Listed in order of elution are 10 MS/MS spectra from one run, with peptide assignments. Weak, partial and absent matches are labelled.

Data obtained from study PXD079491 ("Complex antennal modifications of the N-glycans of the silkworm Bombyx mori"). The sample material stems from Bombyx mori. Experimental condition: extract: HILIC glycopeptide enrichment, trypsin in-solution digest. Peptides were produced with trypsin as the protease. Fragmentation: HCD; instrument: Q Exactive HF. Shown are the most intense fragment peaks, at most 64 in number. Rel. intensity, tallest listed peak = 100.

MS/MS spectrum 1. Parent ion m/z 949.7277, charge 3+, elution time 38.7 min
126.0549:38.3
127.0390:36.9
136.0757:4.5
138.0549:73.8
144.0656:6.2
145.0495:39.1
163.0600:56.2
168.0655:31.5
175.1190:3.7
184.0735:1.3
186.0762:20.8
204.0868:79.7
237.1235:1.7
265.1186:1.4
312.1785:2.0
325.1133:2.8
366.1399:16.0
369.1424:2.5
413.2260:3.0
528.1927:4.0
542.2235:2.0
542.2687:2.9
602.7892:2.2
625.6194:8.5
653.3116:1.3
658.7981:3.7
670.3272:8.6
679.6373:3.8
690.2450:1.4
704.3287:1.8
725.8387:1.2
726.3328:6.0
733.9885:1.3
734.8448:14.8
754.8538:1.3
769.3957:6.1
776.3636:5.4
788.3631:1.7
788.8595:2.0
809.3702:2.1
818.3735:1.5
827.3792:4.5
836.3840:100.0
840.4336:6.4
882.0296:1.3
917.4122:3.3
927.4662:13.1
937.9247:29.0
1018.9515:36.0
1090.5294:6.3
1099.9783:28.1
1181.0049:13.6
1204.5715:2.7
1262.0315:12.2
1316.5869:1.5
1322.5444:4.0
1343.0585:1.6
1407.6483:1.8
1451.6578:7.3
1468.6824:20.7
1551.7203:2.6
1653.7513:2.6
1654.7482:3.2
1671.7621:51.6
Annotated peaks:
* 136.0757 = imm Y
* 138.0549 = HexNAc fragment
* 144.0656 = HexNAc fragment
* 168.0655 = HexNAc-2H2O
* 175.1190 = y1
* 186.0762 = HexNAc-H2O
* 204.0868 = HexNAc
* 237.1235 = a2
* 265.1186 = b2
* 312.1785 = y2
* 366.1399 = HexHexNAc
* 413.2260 = y3
* 528.1927 = Hex2HexNAc
* 542.2235 = b4
* 542.2687 = y4
* 602.7892 = y10^2
* 625.6194 = Y2^3
* 653.3116 = y11^2
* 670.3272 = y5
* 679.6373 = Y3^3
* 734.8448 = Y0^2
* 769.3957 = y6
* 836.3840 = Y1^2
* 840.4336 = y7
* 927.4662 = y8
* 937.9247 = Y2^2
* 1018.9515 = Y3^2
* 1090.5294 = y9
* 1099.9783 = Y4^2
* 1181.0049 = Y5^2
* 1204.5715 = y10
* 1468.6824 = Y0
* 1671.7621 = Y1
Interpretation: YTN[+1378.4757]YSAVQETHR (prob. 90%)
Chemical formula: C115H179N21O62
Share of listed intensity explained: 71%
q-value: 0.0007

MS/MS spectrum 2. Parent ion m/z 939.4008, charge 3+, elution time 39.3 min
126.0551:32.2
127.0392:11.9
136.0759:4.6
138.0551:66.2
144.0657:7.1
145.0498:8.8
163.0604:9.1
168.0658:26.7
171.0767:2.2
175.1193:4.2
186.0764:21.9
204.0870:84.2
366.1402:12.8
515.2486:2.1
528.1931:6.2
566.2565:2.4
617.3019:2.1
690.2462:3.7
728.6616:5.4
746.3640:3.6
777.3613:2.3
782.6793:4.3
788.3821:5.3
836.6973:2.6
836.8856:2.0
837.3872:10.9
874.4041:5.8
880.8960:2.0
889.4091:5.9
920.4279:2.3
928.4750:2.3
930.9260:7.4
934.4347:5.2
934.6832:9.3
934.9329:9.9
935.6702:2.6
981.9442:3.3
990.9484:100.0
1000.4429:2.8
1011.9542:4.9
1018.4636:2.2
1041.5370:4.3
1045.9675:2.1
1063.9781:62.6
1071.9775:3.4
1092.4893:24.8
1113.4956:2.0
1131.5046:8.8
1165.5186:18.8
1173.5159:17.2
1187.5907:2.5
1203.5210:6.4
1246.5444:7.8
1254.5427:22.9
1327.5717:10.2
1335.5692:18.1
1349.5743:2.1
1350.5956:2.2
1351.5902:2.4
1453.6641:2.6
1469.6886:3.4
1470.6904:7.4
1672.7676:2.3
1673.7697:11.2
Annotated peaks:
* 138.0551 = HexNAc fragment
* 144.0657 = HexNAc fragment
* 168.0658 = HexNAc-2H2O
* 175.1193 = y1
* 186.0764 = HexNAc-H2O
* 204.0870 = HexNAc
* 366.1402 = HexHexNAc
* 528.1931 = Hex2HexNAc
* 728.6616 = Y2^3
* 746.3640 = y6
* 777.3613 = Y2+Fuc^3
* 782.6793 = Y3^3
* 836.6973 = Y4^3
* 889.4091 = Y0^2
* 920.4279 = y8
* 990.9484 = Y1^2
* 1063.9781 = Y1+Fuc^2
* 1092.4893 = y10
* 1165.5186 = Y2+Fuc^2
* 1173.5159 = Y3^2
* 1254.5427 = Y4^2
* 1335.5692 = Y5^2
Interpretation: GC[+57.0215]RPTN[+1038.3751]ATSSPLC[+57.0215]SNR (prob. 90%)
Chemical formula: C108H182N28O55S2
Share of listed intensity explained: 69%
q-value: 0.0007

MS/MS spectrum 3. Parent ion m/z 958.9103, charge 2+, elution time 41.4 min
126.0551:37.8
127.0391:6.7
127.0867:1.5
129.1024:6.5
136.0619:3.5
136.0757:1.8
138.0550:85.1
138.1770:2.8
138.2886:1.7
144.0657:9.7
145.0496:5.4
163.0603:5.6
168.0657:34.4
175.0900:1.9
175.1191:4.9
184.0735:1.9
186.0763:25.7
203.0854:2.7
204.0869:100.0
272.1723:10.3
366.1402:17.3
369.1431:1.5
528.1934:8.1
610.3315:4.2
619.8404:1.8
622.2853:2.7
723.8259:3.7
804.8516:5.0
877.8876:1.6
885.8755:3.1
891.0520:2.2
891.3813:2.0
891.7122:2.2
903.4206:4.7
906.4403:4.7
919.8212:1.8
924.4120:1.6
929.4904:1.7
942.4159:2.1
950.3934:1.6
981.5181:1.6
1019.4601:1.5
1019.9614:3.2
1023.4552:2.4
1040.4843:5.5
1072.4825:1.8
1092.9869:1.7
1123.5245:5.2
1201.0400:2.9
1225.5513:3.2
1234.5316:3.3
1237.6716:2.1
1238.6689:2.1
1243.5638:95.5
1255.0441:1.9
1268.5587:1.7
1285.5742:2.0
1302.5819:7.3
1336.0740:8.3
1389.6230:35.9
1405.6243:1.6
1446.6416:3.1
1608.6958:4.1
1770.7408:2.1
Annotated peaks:
* 136.0757 = imm Y
* 138.0550 = HexNAc fragment
* 144.0657 = HexNAc fragment
* 168.0657 = HexNAc-2H2O
* 175.0900 = a2
* 175.1191 = y1
* 186.0763 = HexNAc-H2O
* 203.0854 = b2
* 204.0869 = HexNAc
* 366.1402 = HexHexNAc
* 528.1934 = Hex2HexNAc
* 622.2853 = Y1^2
* 723.8259 = Y2^2
* 804.8516 = Y3^2
* 885.8755 = Y4^2
* 1040.4843 = Y0
* 1243.5638 = Y1
* 1389.6230 = Y1+Fuc
* 1446.6416 = Y2
* 1608.6958 = Y3
* 1770.7408 = Y4
Interpretation: AMVYEN[+876.3223]ASR (prob. 90%)
Chemical formula: C77H125N15O39S
Share of listed intensity explained: 73%
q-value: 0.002

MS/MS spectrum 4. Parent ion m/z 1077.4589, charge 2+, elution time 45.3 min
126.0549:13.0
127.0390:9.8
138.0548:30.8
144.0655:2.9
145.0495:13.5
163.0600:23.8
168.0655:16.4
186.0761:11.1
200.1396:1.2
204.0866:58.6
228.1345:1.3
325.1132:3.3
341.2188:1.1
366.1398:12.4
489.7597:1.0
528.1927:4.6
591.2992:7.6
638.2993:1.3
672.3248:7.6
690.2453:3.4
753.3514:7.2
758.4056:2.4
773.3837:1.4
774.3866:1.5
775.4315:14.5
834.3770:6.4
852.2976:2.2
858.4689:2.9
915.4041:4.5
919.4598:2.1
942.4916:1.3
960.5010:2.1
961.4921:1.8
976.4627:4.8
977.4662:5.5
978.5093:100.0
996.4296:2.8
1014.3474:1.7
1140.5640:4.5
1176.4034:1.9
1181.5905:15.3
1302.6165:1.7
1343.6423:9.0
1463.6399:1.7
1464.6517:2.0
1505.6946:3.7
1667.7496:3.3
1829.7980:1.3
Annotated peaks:
* 138.0548 = HexNAc fragment
* 144.0655 = HexNAc fragment
* 168.0655 = HexNAc-2H2O
* 186.0761 = HexNAc-H2O
* 200.1396 = a2
* 204.0866 = HexNAc
* 228.1345 = b2
* 341.2188 = b3
* 366.1398 = HexHexNAc
* 489.7597 = Y1^2
* 528.1927 = Hex2HexNAc
* 591.2992 = Y2^2
* 672.3248 = Y3^2
* 753.3514 = Y4^2
* 775.4315 = Y0
* 834.3770 = Y5^2
* 978.5093 = Y1
* 1181.5905 = Y2
* 1343.6423 = Y3
* 1505.6946 = Y4
* 1667.7496 = Y5
Interpretation: NLLN[+1378.4757]SSK (prob. 90%)
Chemical formula: C84H144N12O52
Share of listed intensity explained: 73%
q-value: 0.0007

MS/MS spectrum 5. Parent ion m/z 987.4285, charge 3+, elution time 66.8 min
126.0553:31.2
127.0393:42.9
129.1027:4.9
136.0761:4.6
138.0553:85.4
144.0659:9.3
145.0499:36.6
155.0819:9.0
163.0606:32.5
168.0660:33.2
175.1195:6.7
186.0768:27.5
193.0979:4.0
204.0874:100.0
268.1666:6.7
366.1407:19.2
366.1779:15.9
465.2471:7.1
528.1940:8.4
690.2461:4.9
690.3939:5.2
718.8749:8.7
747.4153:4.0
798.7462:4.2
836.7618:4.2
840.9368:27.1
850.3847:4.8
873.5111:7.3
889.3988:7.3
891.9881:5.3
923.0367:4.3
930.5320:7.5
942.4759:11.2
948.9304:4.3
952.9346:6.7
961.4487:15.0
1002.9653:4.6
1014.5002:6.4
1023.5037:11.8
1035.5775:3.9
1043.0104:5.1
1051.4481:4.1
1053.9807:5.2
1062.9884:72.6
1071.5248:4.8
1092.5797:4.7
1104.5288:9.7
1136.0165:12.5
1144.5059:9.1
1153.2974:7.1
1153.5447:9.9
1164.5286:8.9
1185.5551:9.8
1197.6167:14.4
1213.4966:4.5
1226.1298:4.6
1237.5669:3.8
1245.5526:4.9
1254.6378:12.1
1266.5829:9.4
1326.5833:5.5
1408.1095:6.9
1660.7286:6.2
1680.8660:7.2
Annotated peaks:
* 136.0761 = imm Y
* 138.0553 = HexNAc fragment
* 144.0659 = HexNAc fragment
* 168.0660 = HexNAc-2H2O
* 175.1195 = y1
* 186.0768 = HexNAc-H2O
* 204.0874 = HexNAc
* 366.1407 = HexHexNAc
* 366.1779 = b3
* 465.2471 = b4
* 528.1940 = Hex2HexNAc
* 850.3847 = y7
* 961.4487 = Y0^2
* 1062.9884 = Y1^2
* 1136.0165 = Y1+Fuc^2
* 1164.5286 = Y2^2
* 1237.5669 = Y2+Fuc^2
* 1245.5526 = Y3^2
* 1326.5833 = Y4^2
* 1660.7286 = b15
Interpretation: DLHVGSSVN[+1038.3751]YTC[+57.0215]QAQSR (prob. 90%)
Chemical formula: C118H190N28O58S
Share of listed intensity explained: 51%
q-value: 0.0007

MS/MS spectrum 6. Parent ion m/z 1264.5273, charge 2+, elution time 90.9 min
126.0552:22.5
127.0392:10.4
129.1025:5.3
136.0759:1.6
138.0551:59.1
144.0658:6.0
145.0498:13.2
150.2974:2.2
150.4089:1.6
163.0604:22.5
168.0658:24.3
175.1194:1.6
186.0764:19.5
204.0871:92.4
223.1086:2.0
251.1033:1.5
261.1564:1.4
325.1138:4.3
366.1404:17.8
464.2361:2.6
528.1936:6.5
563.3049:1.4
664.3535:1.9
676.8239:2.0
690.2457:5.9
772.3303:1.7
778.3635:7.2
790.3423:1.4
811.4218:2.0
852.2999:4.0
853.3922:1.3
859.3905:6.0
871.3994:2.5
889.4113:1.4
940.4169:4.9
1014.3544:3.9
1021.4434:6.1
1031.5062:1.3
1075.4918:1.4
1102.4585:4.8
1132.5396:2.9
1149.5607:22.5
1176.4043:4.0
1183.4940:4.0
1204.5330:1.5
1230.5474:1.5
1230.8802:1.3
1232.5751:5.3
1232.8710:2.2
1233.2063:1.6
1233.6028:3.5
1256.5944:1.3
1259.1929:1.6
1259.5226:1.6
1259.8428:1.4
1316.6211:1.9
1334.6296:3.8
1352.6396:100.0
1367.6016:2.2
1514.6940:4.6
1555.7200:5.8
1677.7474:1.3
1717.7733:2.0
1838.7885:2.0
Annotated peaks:
* 129.1025 = y1-H2O
* 136.0759 = imm Y
* 138.0551 = HexNAc fragment
* 144.0658 = HexNAc fragment
* 168.0658 = HexNAc-2H2O
* 186.0764 = HexNAc-H2O
* 204.0871 = HexNAc
* 223.1086 = a2
* 251.1033 = b2
* 261.1564 = y2
* 366.1404 = HexHexNAc
* 528.1936 = Hex2HexNAc
* 676.8239 = Y1^2
* 772.3303 = b7-H2O
* 778.3635 = Y2^2
* 790.3423 = b7
* 859.3905 = Y3^2
* 871.3994 = b8-H2O
* 889.4113 = b8
* 940.4169 = Y4^2
* 1021.4434 = Y5^2
* 1149.5607 = Y0
* 1352.6396 = Y1
* 1555.7200 = Y2
* 1717.7733 = Y3
Interpretation: SYAGYFTVN[+1378.4757]K (prob. 90%)
Chemical formula: C106H162N14O56
Share of listed intensity explained: 72%
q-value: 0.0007

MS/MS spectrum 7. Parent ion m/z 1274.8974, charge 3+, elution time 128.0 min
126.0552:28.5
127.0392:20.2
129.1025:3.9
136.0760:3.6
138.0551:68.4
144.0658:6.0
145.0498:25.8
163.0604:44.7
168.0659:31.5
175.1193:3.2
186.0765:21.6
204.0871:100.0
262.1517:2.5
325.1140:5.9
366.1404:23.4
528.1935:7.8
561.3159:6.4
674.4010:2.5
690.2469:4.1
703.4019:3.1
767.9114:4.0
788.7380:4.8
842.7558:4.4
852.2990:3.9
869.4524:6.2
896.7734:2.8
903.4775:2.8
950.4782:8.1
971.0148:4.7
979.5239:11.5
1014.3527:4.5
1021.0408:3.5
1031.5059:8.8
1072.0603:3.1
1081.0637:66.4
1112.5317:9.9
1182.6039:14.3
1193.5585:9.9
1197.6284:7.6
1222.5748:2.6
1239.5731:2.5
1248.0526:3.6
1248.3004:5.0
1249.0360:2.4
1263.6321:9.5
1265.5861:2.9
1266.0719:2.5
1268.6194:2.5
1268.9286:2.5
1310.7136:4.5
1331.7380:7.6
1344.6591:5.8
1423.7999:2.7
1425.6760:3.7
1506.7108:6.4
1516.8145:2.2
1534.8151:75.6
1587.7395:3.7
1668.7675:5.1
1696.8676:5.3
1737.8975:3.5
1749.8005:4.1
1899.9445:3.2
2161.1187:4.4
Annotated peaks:
* 129.1025 = y1-H2O
* 136.0760 = imm Y
* 138.0551 = HexNAc fragment
* 144.0658 = HexNAc fragment
* 168.0659 = HexNAc-2H2O
* 186.0765 = HexNAc-H2O
* 204.0871 = HexNAc
* 366.1404 = HexHexNAc
* 528.1935 = Hex2HexNAc
* 703.4019 = y7
* 788.7380 = Y2^3
* 842.7558 = Y3^3
* 896.7734 = Y4^3
* 979.5239 = Y0^2
* 1081.0637 = Y1^2
* 1182.6039 = Y2^2
* 1197.6284 = y12
* 1263.6321 = Y3^2
* 1310.7136 = y13
* 1344.6591 = Y4^2
* 1423.7999 = y14
* 1425.6760 = Y5^2
* 2161.1187 = Y1
Interpretation: YN[+1864.6342]GSLLLGNSHVSLGDAIK (prob. 90%)
Chemical formula: C156H256N26O83
Share of listed intensity explained: 54%
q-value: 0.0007

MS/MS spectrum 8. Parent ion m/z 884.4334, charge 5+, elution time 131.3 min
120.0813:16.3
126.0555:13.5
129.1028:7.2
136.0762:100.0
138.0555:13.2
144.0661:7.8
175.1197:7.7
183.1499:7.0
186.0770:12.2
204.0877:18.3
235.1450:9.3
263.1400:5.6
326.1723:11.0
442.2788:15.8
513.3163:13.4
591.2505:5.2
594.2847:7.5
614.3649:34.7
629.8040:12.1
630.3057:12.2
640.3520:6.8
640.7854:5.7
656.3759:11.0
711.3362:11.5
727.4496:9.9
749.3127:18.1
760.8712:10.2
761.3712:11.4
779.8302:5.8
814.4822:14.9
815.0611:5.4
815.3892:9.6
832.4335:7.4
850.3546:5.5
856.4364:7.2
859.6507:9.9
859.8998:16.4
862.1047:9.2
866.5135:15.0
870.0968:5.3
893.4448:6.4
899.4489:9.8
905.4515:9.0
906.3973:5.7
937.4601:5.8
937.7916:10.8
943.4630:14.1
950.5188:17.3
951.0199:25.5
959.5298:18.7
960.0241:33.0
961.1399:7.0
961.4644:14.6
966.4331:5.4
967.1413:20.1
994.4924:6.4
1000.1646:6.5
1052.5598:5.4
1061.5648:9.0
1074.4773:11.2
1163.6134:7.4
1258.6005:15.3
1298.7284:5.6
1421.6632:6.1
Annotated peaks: no ion series assigned
Interpretation: unidentified

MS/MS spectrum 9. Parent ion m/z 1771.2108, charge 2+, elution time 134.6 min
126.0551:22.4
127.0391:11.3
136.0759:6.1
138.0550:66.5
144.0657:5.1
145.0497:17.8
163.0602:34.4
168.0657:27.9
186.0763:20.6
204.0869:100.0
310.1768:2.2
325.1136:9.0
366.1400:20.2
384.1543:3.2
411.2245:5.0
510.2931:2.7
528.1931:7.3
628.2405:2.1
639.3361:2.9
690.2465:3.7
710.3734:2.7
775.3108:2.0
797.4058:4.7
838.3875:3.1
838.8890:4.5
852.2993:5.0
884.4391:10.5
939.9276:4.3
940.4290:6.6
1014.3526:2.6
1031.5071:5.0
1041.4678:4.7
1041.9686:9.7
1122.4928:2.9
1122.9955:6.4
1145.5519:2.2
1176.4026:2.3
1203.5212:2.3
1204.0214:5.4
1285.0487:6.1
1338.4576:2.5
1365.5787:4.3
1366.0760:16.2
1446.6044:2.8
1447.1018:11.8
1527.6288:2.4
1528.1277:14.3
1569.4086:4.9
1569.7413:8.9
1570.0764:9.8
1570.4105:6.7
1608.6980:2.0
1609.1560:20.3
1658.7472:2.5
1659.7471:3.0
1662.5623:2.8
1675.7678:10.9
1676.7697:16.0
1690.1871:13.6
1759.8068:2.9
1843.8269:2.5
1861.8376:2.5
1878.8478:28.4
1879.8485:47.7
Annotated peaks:
* 136.0759 = imm Y
* 138.0550 = HexNAc fragment
* 144.0657 = HexNAc fragment
* 168.0657 = HexNAc-2H2O
* 186.0763 = HexNAc-H2O
* 204.0869 = HexNAc
* 310.1768 = y2
* 366.1400 = HexHexNAc
* 384.1543 = b3
* 411.2245 = y3
* 510.2931 = y4
* 528.1931 = Hex2HexNAc
* 628.2405 = b5-NH3
* 639.3361 = y5
* 710.3734 = y6
* 775.3108 = b6-NH3
* 797.4058 = y7
* 838.3875 = Y0^2
* 838.8890 = Y0^2+i
* 884.4391 = y8
* 939.9276 = Y1^2
* 940.4290 = Y1^2+i
* 1031.5071 = y9
* 1041.4678 = Y2^2
* 1041.9686 = Y2^2+i
* 1122.4928 = Y3^2
* 1122.9955 = Y3^2+i
* 1145.5519 = y10
* 1203.5212 = Y4^2
* 1204.0214 = Y4^2+i
* 1675.7678 = Y0
* 1676.7697 = Y0+i
* 1878.8478 = Y1
* 1879.8485 = Y1+i
Interpretation: YGYFN[+1864.6342]FSSAEVTYK as its M+1 isotope (prob. 90%)
Chemical formula: C150H222N18O79
Share of listed intensity explained: 64%
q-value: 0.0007

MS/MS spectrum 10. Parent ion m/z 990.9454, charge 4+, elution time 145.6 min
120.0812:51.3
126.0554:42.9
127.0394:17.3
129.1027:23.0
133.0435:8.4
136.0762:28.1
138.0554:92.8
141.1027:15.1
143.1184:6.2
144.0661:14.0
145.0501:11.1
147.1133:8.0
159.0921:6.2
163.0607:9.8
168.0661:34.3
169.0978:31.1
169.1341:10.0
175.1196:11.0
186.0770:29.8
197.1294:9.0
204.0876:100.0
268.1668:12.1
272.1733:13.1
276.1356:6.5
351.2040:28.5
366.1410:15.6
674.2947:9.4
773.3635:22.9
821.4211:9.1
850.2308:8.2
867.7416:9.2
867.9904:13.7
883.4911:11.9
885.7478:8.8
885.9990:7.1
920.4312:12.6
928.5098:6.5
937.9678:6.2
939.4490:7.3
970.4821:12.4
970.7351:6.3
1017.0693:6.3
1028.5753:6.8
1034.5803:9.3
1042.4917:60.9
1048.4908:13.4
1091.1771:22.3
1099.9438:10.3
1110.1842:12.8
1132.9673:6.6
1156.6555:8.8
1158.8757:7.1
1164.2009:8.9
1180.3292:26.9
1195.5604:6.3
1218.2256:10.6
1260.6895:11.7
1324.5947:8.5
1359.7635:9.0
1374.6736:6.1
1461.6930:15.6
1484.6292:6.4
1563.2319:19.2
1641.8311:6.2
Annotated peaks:
* 120.0812 = imm F
* 133.0435 = imm C(cam)
* 138.0554 = HexNAc fragment
* 144.0661 = HexNAc fragment
* 168.0661 = HexNAc-2H2O
* 169.0978 = b2-NH3
* 175.1196 = y1
* 186.0770 = HexNAc-H2O
* 204.0876 = HexNAc
* 268.1668 = PAV internal
* 272.1733 = y2
* 276.1356 = FQ internal
* 366.1410 = HexHexNAc
* 674.2947 = b7
* 773.3635 = b8
* 920.4312 = b9
* 928.5098 = y8
* 1042.4917 = Y1^3
* 1048.4908 = b10
* 1091.1771 = Y1+Fuc^3
* 1110.1842 = Y2^3
* 1158.8757 = Y2+Fuc^3
* 1164.2009 = Y3^3
* 1195.5604 = b11
* 1218.2256 = Y4^3
* 1324.5947 = b12
* 1461.6930 = Y0^2
* 1484.6292 = b13
* 1563.2319 = Y1^2
Interpretation: KGC[+57.0215]GAAEVFQFEC[+57.0215]PAVN[+1038.3751]ETFGLTHPR (prob. 90%)
Chemical formula: C168H258N38O68S2
Share of listed intensity explained: 61%
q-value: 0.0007